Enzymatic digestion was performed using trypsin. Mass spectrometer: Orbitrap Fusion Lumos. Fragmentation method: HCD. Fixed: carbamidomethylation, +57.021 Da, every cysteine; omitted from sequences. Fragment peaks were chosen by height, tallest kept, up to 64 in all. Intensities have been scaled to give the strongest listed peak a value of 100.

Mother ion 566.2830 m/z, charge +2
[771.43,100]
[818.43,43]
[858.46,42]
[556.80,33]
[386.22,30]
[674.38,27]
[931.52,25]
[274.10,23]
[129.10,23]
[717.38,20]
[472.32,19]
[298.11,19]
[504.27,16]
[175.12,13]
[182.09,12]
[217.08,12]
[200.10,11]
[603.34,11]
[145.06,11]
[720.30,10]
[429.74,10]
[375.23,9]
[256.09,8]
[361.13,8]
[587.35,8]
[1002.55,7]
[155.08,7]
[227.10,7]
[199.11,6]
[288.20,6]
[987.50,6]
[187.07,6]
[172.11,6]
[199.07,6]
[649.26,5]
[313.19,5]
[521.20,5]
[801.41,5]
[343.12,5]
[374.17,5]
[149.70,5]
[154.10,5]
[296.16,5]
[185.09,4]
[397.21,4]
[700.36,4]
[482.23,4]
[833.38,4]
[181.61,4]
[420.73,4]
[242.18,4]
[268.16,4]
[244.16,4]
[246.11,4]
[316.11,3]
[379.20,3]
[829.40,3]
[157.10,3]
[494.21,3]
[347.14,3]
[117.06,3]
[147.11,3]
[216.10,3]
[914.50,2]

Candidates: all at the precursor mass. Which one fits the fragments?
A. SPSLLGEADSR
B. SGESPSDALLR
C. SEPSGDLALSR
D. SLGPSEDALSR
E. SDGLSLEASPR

B, which is SGESPSDALLR. Tally of matched b and y ions: 2 for A, 13 for B, 5 for C, 2 for D and 1 for E.

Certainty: confident
Identified fragments: 175.12 [y1], 288.20 [y2], 472.32 [y4], 587.35 [y5], 674.38 [y6], 771.43 [y7], 386.22 [y7++], 858.46 [y8], 429.74 [y8++], 987.50 [y9], 145.06 [b2], 274.10 [b3], 361.13 [b4], 420.73 [y8-H2O++], 256.09 [b3-H2O], 343.12 [b4-H2O], 117.06 [a2], 246.11 [a3], 157.10 [int(SP-CO)], 185.09 [int(SP)], 187.07 [int(GE)], 199.07 [int(ES-H2O)], 217.08 [int(ES)]